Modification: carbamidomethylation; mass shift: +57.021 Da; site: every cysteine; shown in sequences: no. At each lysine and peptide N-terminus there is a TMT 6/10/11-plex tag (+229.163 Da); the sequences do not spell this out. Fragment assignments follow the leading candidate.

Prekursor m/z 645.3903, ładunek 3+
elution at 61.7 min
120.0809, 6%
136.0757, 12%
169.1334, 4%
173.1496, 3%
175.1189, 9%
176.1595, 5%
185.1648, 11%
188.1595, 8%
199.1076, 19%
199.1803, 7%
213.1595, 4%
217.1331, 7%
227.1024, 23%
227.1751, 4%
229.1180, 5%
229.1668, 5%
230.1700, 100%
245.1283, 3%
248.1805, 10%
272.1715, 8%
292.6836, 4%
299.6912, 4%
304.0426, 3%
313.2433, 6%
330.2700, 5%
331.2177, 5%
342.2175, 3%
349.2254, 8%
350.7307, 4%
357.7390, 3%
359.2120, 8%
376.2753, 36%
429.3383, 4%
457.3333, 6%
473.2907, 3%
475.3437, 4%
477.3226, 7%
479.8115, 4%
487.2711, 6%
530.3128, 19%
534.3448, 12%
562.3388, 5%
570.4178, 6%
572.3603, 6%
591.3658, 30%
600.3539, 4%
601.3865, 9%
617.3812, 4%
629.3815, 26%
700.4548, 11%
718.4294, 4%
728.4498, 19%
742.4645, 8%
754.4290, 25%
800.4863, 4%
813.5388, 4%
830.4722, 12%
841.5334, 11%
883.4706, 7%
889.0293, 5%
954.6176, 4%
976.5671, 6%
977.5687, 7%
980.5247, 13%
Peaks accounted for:
376.2753 → y(1)
475.3437 → y(2)
976.5671 → y(6)
359.2120 → b(1)
487.2711 → b(3)
600.3539 → b(4)
457.3333 → y(2)-H2O
331.2177 → a(1)
572.3603 → a(4)
120.0809 → imm. F
230.1700 → tag ion
977.5687 → y(6) isotope
Hits: {"EAGLKPFEQVK selected as M+1": "55%", "EAGLKPFEQ[Deamidated]VK": "20%", "none of these": "25%"}
Either deamidation, or the instrument picked a heavier isotope.
Observed mass: 1933.149 Da (M+1 peak)

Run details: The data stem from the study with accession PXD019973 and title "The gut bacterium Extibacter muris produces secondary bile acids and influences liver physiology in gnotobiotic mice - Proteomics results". The analysed material came from Mus musculus. The enzyme used for digestion was trypsin. Acquisition was done on Q Exactive HF.